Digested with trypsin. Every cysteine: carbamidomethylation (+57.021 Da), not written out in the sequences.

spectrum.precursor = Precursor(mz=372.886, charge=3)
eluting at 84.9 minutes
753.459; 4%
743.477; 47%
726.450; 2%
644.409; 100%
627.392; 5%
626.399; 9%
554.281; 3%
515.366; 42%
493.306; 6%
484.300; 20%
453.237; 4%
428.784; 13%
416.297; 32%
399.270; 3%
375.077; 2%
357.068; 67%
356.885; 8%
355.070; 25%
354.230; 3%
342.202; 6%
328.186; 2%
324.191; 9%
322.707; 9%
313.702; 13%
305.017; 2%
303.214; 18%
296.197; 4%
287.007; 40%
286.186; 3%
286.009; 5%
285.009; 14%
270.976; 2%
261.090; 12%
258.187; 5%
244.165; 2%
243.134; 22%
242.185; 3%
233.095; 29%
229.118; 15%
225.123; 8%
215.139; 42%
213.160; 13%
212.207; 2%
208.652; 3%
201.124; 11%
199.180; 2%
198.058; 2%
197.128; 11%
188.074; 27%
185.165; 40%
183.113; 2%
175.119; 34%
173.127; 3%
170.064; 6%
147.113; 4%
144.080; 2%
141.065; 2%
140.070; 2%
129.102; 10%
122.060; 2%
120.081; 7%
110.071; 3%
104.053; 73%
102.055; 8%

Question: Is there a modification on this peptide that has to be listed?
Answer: Negative.

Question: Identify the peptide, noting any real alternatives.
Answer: {"MELVEVLKR": "99%"}

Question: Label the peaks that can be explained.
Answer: y1+ 175.119, y2+ 303.214, y3+ 416.297, y3++ 208.652, y4+ 515.366, y4++ 258.187, y5+ 644.409, y5++ 322.707, y6+ 743.477, y7++ 428.784, y8++ 493.306, b2+ 261.090, y2-NH3+ 286.186, y3-NH3+ 399.270, y5-H2O+ 626.399, y5-H2O++ 313.702, y6-NH3+ 726.450, y8-H2O++ 484.300, a2+ 233.095, LV-CO internal 185.165, VE-CO internal 201.124, LV internal 213.160, EL-CO internal 215.139, EL-H2O internal 225.123, VE internal 229.118, LK internal 242.185, EL internal 243.134, ELV-H2O internal 324.191, VEV internal 328.186, ELV internal 342.202, imm E 102.055, imm M 104.053